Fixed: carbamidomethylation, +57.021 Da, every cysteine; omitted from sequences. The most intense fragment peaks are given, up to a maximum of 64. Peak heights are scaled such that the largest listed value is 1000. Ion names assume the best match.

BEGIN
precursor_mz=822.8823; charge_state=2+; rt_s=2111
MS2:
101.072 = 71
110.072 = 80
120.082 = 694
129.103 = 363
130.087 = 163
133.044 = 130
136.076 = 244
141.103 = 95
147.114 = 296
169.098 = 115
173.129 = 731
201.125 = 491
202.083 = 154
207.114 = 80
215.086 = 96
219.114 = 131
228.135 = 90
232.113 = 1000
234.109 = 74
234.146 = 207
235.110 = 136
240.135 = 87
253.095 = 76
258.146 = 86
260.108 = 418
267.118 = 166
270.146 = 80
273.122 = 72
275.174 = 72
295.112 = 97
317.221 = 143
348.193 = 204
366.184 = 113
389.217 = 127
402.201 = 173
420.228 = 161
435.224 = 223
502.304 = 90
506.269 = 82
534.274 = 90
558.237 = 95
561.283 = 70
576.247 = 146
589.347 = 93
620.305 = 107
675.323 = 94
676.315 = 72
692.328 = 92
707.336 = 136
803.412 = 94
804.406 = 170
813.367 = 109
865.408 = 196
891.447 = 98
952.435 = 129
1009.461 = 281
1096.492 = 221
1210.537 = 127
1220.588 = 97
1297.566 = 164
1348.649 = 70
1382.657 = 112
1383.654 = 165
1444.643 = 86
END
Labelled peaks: 147.114 (y1 +K), 234.146 (y2 +S), 620.305 (y6), 707.336 (y7 +S), 865.408 (y9 +GT), 952.435 (y10 +S), 1009.461 (y11 +G), 1096.492 (y12 +S), 1444.643 (y15 +FSN), 201.125 (b2 +SI), 348.193 (b3 +F), 435.224 (b4 +S), 1210.537 (b13), 1297.566 (b14 +S), 129.103 (y1-H2O), 130.087 (y1-NH3), 675.323 (b7-H2O), 173.129 (a2), 202.083 (int(SN)), 207.114 (int(FS-CO)), 235.110 (int(FS)), 273.122 (int(SNA)), 120.082 (imm(F))
Best match: SIFSNSGSGTSNASNSK
Match probability: 99%
PTMs: none; Formula: C65H105N21O29; Calculated mass: 1643.7387 Da; Intensity explained: 49%; Cleavages seen: 13 of 16; Neutral mass: 1643.750 Da; Residues the ladder does not order: S1-I2, G9-T10, N12-A13

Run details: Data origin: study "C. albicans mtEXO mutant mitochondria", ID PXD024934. The sample was obtained from Candida albicans. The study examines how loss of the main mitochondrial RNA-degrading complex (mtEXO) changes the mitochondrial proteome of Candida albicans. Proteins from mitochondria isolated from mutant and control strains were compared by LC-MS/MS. Sample conditions: material: isolated mitochondria; extract: FASP trypsin digest. Digestion protease: trypsin. Instrument: LTQ Orbitrap Elite; fragmentation: HCD.